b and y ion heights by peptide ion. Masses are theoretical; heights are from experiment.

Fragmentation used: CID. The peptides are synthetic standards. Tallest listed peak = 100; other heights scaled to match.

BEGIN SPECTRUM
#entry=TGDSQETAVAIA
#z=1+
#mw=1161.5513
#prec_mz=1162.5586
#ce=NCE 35
#Ion m/z, int, ion
618.237, 2, b6
719.284, 1, b7
790.321, 6, b8
802.430, 1, y8
889.390, 28, b9
960.427, 37, b10
1073.511, 100, b11
END SPECTRUM

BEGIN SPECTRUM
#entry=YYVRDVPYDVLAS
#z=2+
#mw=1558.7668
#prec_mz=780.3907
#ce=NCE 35
#Ion m/z, int, ion
290.171, 2, y3
389.239, 2, y4
398.703, 1, b6^2+
426.202, 1, b3
447.229, 3, b7^2+
504.266, 1, y5
528.761, 3, b8^2+
567.793, 2, y10^2+
582.303, 4, b4
586.275, 10, b9^2+
617.327, 6, y11^2+
635.809, 53, b10^2+
667.330, 8, y6
692.351, 81, b11^2+
697.330, 2, b5
698.859, 5, y12^2+
727.869, 100, b12^2+
764.383, 29, y7
796.399, 36, b6
863.451, 1, y8
893.452, 3, b7
978.478, 2, y9
1056.515, 4, b8
1134.579, 1, y10
1171.542, 7, b9
1233.647, 3, y11
1270.610, 19, b10
1383.694, 5, b11
END SPECTRUM

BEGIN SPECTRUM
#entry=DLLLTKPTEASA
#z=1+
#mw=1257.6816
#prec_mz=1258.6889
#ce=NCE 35
#Ion m/z, int, ion
455.286, 22, b4
556.334, 66, b5
575.267, 45, y6
684.429, 10, b6
703.362, 65, y7
781.482, 9, b7
804.410, 64, y8
882.529, 8, b8
917.494, 40, y9
1011.572, 68, b9
1030.578, 29, y10
1082.609, 63, b10
1143.662, 100, y11
1169.641, 59, b11
END SPECTRUM

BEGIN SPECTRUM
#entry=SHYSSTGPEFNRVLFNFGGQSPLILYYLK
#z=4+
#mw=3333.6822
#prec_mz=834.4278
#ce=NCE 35
#Ion m/z, int, ion
388.162, 2, b3
423.260, 4, y3
511.818, 20, y8^2+
525.923, 1, b14^3+
547.233, 2, b10^2+
555.334, 10, y9^2+
574.946, 1, b15^3+
586.324, 13, y4
619.363, 2, y10^2+
647.874, 2, y11^2+
661.983, 15, b17^3+
663.273, 3, b6
676.385, 4, y12^2+
680.990, 6, b18^3+
682.305, 3, b12^2+
699.408, 15, y5
699.997, 12, b19^3+
710.070, 2, y18^3+
720.295, 3, b7
731.839, 12, b13^2+
742.684, 4, b20^3+
748.084, 3, y19^3+
749.919, 7, y13^2+
771.694, 100, b21^3+
788.381, 35, b14^2+
797.107, 4, y20^3+
804.045, 5, b22^3+
806.940, 8, y14^2+
812.492, 13, y6
817.348, 7, b8
861.915, 23, b15^2+
872.472, 4, y22^3+
879.435, 13, b24^3+
880.475, 12, y15^2+
891.479, 2, y23^3+
917.129, 18, b25^3+
918.937, 29, b16^2+
925.576, 4, y7
937.017, 4, y16^2+
946.390, 3, b9
971.484, 10, b26^3+
983.183, 3, y26^3+
986.551, 2, y17^2+
992.471, 20, b17^2+
1020.982, 18, b18^2+
1022.628, 55, y8
1025.838, 12, b27^3+
1037.538, 8, y27^3+
1049.493, 12, b19^2+
1063.533, 9, b28^3+
1064.601, 5, y18^2+
1093.458, 2, b10
1109.661, 19, y9
1113.522, 9, b20^2+
1121.623, 2, y19^2+
1157.038, 21, b21^2+
1237.719, 2, y10
1262.106, 2, b23^2+
1294.741, 2, y11
1318.648, 1, b24^2+
1351.762, 2, y12
END SPECTRUM

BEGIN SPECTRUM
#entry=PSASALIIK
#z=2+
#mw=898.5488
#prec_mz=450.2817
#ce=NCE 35
#Ion m/z, int, ion
147.113, 8, y1
185.092, 24, b2
256.129, 5, b3
260.197, 11, y2
343.161, 6, b4
373.281, 7, y3
414.198, 3, b5
486.365, 5, y4
527.282, 10, b6
557.402, 13, y5
640.366, 18, b7
644.434, 36, y6
715.471, 100, y7
753.451, 9, b8
802.503, 74, y8
END SPECTRUM

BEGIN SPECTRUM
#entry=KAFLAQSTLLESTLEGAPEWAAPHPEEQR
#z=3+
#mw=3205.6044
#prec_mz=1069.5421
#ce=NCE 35
#Ion m/z, int, ion
303.178, 2, y2
329.661, 1, y5^2+
347.208, 1, b3
373.713, 1, b7^2+
398.191, 5, y6^2+
432.220, 6, y3
446.717, 8, y7^2+
460.292, 5, b4
482.236, 8, y8^2+
517.754, 4, y9^2+
531.329, 9, b5
537.321, 2, b10^2+
561.263, 2, y4
601.843, 5, b11^2+
610.794, 5, y10^2+
645.359, 3, b12^2+
658.315, 57, y5
659.388, 27, b6
675.315, 3, y11^2+
723.842, 57, y12^2+
746.420, 5, b7
752.424, 3, b14^2+
759.360, 6, y13^2+
787.871, 27, y14^2+
795.374, 7, y6
816.946, 4, b15^2+
845.457, 3, b16^2+
847.467, 10, b8
852.392, 9, y15^2+
880.975, 5, b17^2+
892.427, 100, y7
908.934, 7, y16^2+
929.501, 4, b18^2+
959.458, 6, y17^2+
960.551, 16, b9
963.464, 54, y8
994.023, 8, b19^2+
1002.974, 26, y18^2+
1034.501, 28, y9
1073.635, 6, b10
1087.062, 5, b20^2+
1122.581, 14, b21^2+
1124.037, 25, y20^2+
1158.099, 6, b22^2+
1180.579, 23, y21^2+
1202.678, 18, b11
1206.626, 7, b23^2+
1220.581, 19, y10
1231.103, 20, y22^2+
1275.155, 43, b24^2+
1289.710, 7, b12
1323.682, 2, b25^2+
1338.649, 28, y24^2+
1349.623, 4, y11
1374.167, 20, y25^2+
1388.203, 2, b26^2+
1390.758, 6, b13
1430.709, 27, y26^2+
1446.676, 75, y12
1452.724, 12, b27^2+
1503.842, 11, b14
1516.754, 8, b28^2+
1517.713, 6, y13
1539.762, 28, y28^2+
1574.735, 14, y14
1632.884, 11, b15
1689.906, 3, b16
1703.777, 5, y15
1760.943, 29, b17
1987.038, 3, b19
END SPECTRUM

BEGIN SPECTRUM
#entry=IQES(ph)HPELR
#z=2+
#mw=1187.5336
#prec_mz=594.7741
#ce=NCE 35
#Ion m/z, int, ion
175.119, 5, y1
242.150, 23, b2
288.203, 51, y2
326.182, 3, y5^2+
338.129, 1, b5^2+
371.193, 9, b3
386.655, 1, b6^2+
409.681, 3, y6^2+
417.246, 3, y3
451.176, 3, b7^2+
474.203, 5, y7^2+
507.718, 7, b8^2+
514.298, 100, y4
538.191, 9, b4
651.357, 22, y5
675.250, 14, b5
772.303, 2, b6
818.356, 16, y6
901.345, 32, b7
947.398, 16, y7
1014.429, 11, b8
END SPECTRUM

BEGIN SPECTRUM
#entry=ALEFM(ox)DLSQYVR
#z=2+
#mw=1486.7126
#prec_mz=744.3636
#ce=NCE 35
#Ion m/z, int, ion
274.187, 13, y2
314.171, 11, b3
383.216, 2, y6^2+
437.251, 43, y3
440.730, 8, y7^2+
461.239, 10, b4
514.247, 7, y8^2+
565.309, 33, y4
587.782, 29, y9^2+
608.275, 21, b5
652.341, 100, y5
708.845, 18, y11^2+
723.302, 19, b6
765.425, 17, y6
836.386, 31, b7
880.452, 45, y7
923.418, 15, b8
1027.488, 40, y8
1051.476, 18, b9
1174.556, 42, y9
1214.540, 17, b10
1303.599, 12, y10
1313.608, 44, b11
END SPECTRUM

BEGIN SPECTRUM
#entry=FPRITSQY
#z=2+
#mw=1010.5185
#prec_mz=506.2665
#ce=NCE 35
#Ion m/z, int, ion
182.081, 37, y1
245.128, 3, b2
310.140, 8, y2
351.700, 8, b6^2+
384.206, 6, y6^2+
397.172, 21, y3
401.230, 30, b3
415.730, 100, b7^2+
432.732, 14, y7^2+
498.219, 31, y4
514.314, 8, b4
611.304, 6, y5
615.361, 42, b5
702.393, 25, b6
767.405, 8, y6
830.452, 100, b7
864.457, 4, y7
END SPECTRUM

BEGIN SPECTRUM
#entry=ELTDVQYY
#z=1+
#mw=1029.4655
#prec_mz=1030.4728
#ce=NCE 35
#Ion m/z, int, ion
345.145, 1, y2
459.209, 3, b4
473.203, 15, y3
558.277, 16, b5
572.271, 3, y4
686.336, 31, b6
687.298, 3, y5
788.346, 7, y6
849.399, 100, b7
END SPECTRUM

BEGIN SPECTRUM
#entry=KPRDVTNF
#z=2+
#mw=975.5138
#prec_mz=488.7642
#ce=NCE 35
#Ion m/z, int, ion
166.086, 2, y1
280.129, 5, y2
349.203, 2, b6^2+
376.190, 1, y6^2+
381.177, 4, y3
382.256, 2, b3
406.225, 36, b7^2+
424.717, 3, y7^2+
480.245, 100, y4
497.283, 5, b4
596.352, 5, b5
697.399, 4, b6
751.373, 2, y6
811.442, 3, b7
848.426, 14, y7
END SPECTRUM